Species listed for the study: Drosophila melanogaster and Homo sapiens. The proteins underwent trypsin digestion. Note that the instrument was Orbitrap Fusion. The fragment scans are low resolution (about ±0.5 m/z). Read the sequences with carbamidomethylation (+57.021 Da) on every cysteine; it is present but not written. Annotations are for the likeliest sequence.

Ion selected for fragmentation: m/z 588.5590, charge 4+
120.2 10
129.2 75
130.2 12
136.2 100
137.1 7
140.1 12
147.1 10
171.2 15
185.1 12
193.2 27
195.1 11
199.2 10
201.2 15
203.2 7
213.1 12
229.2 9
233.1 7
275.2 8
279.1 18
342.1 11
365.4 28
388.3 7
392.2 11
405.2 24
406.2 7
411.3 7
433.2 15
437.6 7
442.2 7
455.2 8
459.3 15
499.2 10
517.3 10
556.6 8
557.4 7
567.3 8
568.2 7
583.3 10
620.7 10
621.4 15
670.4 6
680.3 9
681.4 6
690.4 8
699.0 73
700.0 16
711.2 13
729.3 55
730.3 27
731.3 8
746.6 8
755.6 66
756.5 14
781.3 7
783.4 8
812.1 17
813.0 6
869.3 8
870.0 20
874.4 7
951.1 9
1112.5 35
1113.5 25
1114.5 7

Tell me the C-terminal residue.
Lysine, i.e. K.

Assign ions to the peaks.
- 147.1: y1+ +K
- 275.2: y2+ +K
- 388.3: y3+ +L
- 517.3: y4+ +E
- 729.3: y6+ +PD
- 1112.5: y10+
- 670.4: y12++ +VK
- 699.0: y13++ +G
- 755.6: y14++ +L
- 869.3: y16++ +DI
- 951.1: y17++ +Y
- 213.1: b2-H2O+
- 433.2: b4-H2O+
- 203.2: a2+
- 365.4: y6++ or b6++
- 556.6: y10++ or b10++
- 620.7: y11++ or b11++
- 711.2: b6-H2O+ or y6-H2O+
- 812.1: y15++ or b15++
- 136.2: imm(Y)
- 730.3: y6+ isotope
- 1113.5: y10+ isotope

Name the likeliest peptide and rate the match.
ETGYYDILGVKPNATPDELKK
ID confidence: 99%
Alternative assignments: none

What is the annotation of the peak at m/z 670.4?
Ion y12++ is the peak at m/z 670.4: the last 12 residues (VKPNATPDELKK), charge 2+.

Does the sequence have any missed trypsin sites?
The missed-cleavage count is 1, with no cut after K20.

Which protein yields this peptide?
DnaJ-like-2, isoform A (Droj2, Q9VFV9, Drosophila melanogaster), residues 4 to 24.

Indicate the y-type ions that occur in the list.
y1, y2, y3, y4, y6, y10, y12, y13, y14, y16 and y17.